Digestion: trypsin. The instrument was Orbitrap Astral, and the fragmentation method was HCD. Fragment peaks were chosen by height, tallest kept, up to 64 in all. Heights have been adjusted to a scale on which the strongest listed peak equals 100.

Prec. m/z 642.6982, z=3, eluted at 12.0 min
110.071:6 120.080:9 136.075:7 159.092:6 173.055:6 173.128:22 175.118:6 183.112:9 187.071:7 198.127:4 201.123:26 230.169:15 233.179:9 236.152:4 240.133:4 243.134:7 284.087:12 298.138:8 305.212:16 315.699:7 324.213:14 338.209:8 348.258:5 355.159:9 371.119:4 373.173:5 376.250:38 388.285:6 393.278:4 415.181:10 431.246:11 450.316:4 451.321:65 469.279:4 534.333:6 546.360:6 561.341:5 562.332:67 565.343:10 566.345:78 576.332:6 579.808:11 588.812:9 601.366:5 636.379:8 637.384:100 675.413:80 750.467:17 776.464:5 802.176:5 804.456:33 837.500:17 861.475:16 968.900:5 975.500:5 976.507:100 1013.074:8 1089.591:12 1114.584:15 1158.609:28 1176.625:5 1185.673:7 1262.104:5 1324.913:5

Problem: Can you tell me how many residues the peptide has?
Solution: It contains 12 residues.

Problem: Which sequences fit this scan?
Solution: [TMTpro]-AWLEGDLSLADK[TMTpro], very high, 99%

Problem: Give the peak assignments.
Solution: {"451.321": "y1", "566.345": "y2", "637.384": "y3", "750.467": "y4", "837.500": "y5", "376.250": "b1", "562.332": "b2", "675.413": "b3", "804.456": "b4", "861.475": "b5", "976.507": "b6", "1089.591": "b7", "1176.625": "b8", "1158.609": "b8-H2O", "348.258": "a1", "534.333": "a2", "776.464": "a4", "173.055": "int(GD)", "173.128": "int(LS-CO)", "183.112": "int(LS-H2O)", "187.071": "int(EG)", "201.123": "int(LS)", "243.134": "int(LE)", "373.173": "int(GDLS)", "415.181": "int(LEGD)", "159.092": "imm(W)", "305.212": "tag ion"}

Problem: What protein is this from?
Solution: Protein AHNAK2 (AHNAK2, Q8IVF2), residues 978 to 989.

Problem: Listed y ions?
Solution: y1, y2, y3, y4 and y5.